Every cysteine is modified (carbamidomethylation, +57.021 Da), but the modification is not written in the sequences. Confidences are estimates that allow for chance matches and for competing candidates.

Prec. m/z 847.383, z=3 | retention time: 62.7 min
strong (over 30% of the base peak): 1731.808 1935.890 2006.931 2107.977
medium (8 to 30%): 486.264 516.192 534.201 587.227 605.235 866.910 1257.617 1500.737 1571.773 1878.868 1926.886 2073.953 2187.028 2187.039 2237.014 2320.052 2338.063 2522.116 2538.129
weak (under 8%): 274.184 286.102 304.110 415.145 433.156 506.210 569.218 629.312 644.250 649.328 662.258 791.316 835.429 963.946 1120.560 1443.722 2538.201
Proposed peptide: SDTETAGFCAGSVHGDLSVYPDVR (confidence 0.99)
Mods: only the fixed ones
Molecular formula: C107H162N30O40S
Calculated mass: 2539.1285 Da
Explained intensity: 82%
Bond coverage: 16 of 23
Protein match: Si:ch211-262h13.5 (si:ch211-262h13.5, A0A8D0AD18)
Protein positions: 233-256
Measured neutral mass: 2539.127 Da
Order not fixed by the main ion series: S1-D2, S12-V13, G15-L17, S18-V19, P21-D22, V23-R24
Peak labels: y2 (274.184) | y4 (486.264) | y5 (649.328) | y7 (835.429) | y10 (1120.560) | y11 (1257.617) | y11 2+ (629.312) | y13 (1443.722) | y14 (1500.737) | y15 (1571.773) | y16 (1731.808) | y17 (1878.868) | y18 (1935.890) | y19 (2006.931) | y20 (2107.977) | y21 (2237.014) | y22 (2338.063) | b3 (304.110) | b4 (433.156) | b5 (534.201) | b6 (605.235) | b7 (662.258) | y22-H2O (2320.052) | b3-H2O (286.102) | b4-H2O (415.145) | b5-H2O (516.192) | b6-H2O (587.227) | b7-H2O (644.250) | b8-H2O (791.316) | a5 (506.210)

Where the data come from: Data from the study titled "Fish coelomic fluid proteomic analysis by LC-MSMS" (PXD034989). Enzyme used for proteolysis: trypsin. Acquisition instrument: timsTOF Pro.